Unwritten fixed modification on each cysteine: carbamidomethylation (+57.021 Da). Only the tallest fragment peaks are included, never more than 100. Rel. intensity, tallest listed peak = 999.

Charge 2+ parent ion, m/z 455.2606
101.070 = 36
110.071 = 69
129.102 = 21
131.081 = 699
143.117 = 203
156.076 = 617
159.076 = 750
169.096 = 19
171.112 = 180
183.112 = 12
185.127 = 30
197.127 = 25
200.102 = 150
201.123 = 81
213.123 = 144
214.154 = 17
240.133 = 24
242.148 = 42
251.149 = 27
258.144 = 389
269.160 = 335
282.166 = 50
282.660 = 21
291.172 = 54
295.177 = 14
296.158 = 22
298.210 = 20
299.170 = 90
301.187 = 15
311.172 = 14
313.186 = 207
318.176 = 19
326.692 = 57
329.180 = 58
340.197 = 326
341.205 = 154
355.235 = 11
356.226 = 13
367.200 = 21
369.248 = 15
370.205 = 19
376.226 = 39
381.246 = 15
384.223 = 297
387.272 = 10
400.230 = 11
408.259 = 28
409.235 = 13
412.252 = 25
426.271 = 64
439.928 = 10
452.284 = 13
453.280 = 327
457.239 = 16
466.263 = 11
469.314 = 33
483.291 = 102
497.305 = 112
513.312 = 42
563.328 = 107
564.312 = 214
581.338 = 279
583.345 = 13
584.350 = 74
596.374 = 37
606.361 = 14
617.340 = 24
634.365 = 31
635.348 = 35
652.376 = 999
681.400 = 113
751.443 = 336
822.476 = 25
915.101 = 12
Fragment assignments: 156.076 [y1], 269.160 [y2], 340.197 [y3], 453.280 [y4], 581.338 [y5], 291.172 [y5++], 652.376 [y6], 326.692 [y6++], 751.443 [y7], 376.226 [y7++], 822.476 [y8], 159.076 [b2], 258.144 [b3], 329.180 [b4], 457.239 [b5], 251.149 [y2-H2O], 564.312 [y5-NH3], 282.660 [y5-NH3++], 635.348 [y6-NH3], 318.176 [y6-NH3++], 240.133 [b3-H2O], 311.172 [b4-H2O], 131.081 [a2], 301.187 [a4], 143.117 [internal AV-CO], 171.112 [internal AV], 185.127 [internal IA], 200.102 [internal AQ], 214.154 [internal QI-CO], 242.148 [internal QI], 298.210 [internal IAL], 299.170 [internal VAQ], 313.186 [internal AQI], 370.205 [internal AVAQ], 384.223 [internal AQIA], 412.252 [internal VAQI], 426.271 [internal QIAL], 101.070 [imm Q], 110.071 [imm H]
Sequence: SAVAQIALH, probability 99%
Calculated mass: 908.5080 Da | Mass error: -1.4 ppm | Share of listed intensity explained: 83% | Cleavages seen: 8 of 8 | From protein: Semaphorin-3B (SEMA3B, Q13214) | Position in protein: 506-514 | Species: Homo sapiens | Order taken from the database: none

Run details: Source organism: Homo sapiens. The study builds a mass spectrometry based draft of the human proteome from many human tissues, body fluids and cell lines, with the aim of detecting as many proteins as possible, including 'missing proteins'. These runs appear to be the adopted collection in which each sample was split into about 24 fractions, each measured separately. Spectra were acquired by HCD fragmentation.